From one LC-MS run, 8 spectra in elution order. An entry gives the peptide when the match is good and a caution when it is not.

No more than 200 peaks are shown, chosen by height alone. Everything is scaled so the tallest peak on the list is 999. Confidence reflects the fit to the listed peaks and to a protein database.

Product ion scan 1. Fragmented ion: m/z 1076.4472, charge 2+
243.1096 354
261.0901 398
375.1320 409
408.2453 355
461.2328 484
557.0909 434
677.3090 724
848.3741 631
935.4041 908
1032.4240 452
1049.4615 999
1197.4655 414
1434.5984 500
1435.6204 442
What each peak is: 243.1096 NQ internal | 261.0901 b2 | 375.1320 b3 | 461.2328 y4 | 677.3090 y6 | 848.3741 y8 | 935.4041 y9 | 1032.4240 y10-NH3 | 1434.5984 y14
Match: MENQNTGNDVNSGNSENAEK (good, 90%)
Modified residues: none; Molecular formula: C81H130N28O39S; Bonds covered: 7 of 19

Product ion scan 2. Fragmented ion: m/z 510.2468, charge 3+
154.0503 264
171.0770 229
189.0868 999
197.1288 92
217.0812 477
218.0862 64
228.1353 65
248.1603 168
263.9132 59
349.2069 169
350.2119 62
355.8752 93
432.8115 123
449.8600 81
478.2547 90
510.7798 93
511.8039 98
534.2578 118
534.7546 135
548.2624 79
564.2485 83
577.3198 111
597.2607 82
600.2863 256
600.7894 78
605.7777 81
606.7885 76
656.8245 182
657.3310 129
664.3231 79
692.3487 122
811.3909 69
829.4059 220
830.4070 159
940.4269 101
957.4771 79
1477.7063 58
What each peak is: 189.0868 a2 | 217.0812 b2 | 218.0862 b2 iso1 | 228.1353 LN internal | 248.1603 y2 | 349.2069 y3 | 350.2119 y3 iso1 | 478.2547 y4 | 534.2578 y9-H2O^2 | 534.7546 y9-NH3^2 | 577.3198 y5 | 600.2863 y10^2 | 600.7894 y10^2 iso1 | 656.8245 y11^2 | 657.3310 y11^2 iso1 | 692.3487 y6 | 811.3909 y7-H2O | 829.4059 y7 | 830.4070 y7 iso1 | 940.4269 y8-NH3 | 957.4771 y8
Match: SELNQQHDVETTK (firm, 99%)
Modified residues: none; Molecular formula: C62H101N19O26; Bonds covered: 9 of 12

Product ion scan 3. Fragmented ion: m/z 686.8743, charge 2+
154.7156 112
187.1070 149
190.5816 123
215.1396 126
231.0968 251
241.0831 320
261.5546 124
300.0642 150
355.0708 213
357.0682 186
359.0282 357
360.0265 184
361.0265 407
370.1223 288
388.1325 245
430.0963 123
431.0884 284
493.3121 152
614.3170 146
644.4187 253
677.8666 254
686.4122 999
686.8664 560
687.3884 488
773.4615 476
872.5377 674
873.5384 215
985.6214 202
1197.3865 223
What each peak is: 231.0968 a2 | 241.0831 b2-H2O | 370.1223 b3-H2O | 388.1325 b3 | 493.3121 y8^2 | 644.4187 y5 | 677.8666 precursor-H2O^2 | 773.4615 y6 | 872.5377 y7 | 873.5384 y7 iso1 | 985.6214 y8
Match: EEELVEVNKRK (good, 90%)
Modified residues: none; Molecular formula: C58H101N17O21; Bonds covered: 4 of 10

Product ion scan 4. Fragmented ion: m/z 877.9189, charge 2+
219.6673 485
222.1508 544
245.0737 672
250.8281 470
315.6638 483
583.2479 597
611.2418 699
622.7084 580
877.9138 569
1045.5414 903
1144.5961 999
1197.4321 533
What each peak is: 245.0737 b2 | 583.2479 a5 | 611.2418 b5 | 877.9138 precursor^2 | 1045.5414 y9 | 1144.5961 y10
Match: EDTQHVINNNINESK (tentative, 60%)

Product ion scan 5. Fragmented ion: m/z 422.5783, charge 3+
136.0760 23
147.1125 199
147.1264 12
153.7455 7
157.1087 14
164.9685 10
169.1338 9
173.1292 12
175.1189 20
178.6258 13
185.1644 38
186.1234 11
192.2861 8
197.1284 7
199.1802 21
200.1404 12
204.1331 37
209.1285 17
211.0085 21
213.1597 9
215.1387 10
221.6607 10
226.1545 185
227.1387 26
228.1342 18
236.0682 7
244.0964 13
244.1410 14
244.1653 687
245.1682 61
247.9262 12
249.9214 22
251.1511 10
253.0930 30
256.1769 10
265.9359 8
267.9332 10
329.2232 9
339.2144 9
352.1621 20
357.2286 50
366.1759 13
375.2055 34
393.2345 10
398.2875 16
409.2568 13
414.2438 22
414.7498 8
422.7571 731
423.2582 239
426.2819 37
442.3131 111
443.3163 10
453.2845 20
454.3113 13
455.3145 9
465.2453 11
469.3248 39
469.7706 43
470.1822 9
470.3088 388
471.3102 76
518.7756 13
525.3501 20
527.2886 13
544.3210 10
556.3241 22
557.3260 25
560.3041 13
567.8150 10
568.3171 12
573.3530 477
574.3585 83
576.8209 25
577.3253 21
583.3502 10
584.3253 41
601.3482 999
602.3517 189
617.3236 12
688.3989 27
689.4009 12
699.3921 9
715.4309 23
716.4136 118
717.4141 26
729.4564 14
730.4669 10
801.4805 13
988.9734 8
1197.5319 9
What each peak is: 147.1125 y1 | 185.1644 a2 | 186.1234 y2-H2O | 204.1331 y2 | 213.1597 b2 | 465.2453 b4 | 469.7706 y8^2 | 518.7756 y9-NH3^2 | 527.2886 y9^2 | 560.3041 y5 | 567.8150 y10-H2O^2 | 568.3171 y10-H2O^2 iso1 | 576.8209 y10^2 | 577.3253 y10^2 iso1 | 688.3989 y6 | 689.4009 y6 iso1 | 801.4805 y7
Match: LVDHIKDQIGK (good, 90%)
Modified residues: none; Molecular formula: C56H96N16O17; Bonds covered: 8 of 10

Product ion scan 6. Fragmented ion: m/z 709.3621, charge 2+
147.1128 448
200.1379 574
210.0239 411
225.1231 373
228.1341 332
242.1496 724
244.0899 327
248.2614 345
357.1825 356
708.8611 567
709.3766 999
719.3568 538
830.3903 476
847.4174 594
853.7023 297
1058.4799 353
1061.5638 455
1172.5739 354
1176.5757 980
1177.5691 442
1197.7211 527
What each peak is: 147.1128 y1 | 225.1231 b2-NH3 | 242.1496 b2 | 719.3568 y6 | 830.3903 y7-NH3 | 847.4174 y7 | 1176.5757 y10 | 1177.5691 y10 iso1
Match: IQDTIQDTIQDK (good, 90%)
Modified residues: none; Molecular formula: C59H100N16O24; Bonds covered: 4 of 11

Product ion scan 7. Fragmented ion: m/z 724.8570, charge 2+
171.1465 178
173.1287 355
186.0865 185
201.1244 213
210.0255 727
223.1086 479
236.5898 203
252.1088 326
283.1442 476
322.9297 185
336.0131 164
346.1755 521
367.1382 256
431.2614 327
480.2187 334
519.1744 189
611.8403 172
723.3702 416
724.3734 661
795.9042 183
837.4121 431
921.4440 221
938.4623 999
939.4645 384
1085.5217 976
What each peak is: 173.1287 a2 | 201.1244 b2 | 346.1755 b3-H2O | 431.2614 y4 | 837.4121 y7 | 921.4440 y8-NH3 | 938.4623 y8 | 939.4645 y8 iso1 | 1085.5217 y9
Match: LSYFTNYENGIK (good, 90%)
Modified residues: none; Molecular formula: C67H97N15O21; Bonds covered: 5 of 11

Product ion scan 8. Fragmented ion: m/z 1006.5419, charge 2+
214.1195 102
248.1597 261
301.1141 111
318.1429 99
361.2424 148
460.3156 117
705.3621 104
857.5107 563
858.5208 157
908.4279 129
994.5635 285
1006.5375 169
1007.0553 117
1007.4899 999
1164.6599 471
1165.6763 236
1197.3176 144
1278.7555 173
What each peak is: 214.1195 b2 | 248.1597 y2 | 301.1141 NGE internal | 361.2424 y3 | 460.3156 y4 | 857.5107 y8 | 858.5208 y8 iso1 | 994.5635 y9 | 1006.5375 precursor^2 | 1164.6599 y11
Match: VNGESTFIGIHPSNVVLTK (tentative, 60%); or VNGESTFIGIHPSNVVITK (speculative, 30%)
These differ only by I and L, which have the same mass.

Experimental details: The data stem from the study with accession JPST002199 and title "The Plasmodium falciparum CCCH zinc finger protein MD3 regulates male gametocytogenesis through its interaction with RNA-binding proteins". Cleaved with trypsin. Fragmentation | HCD.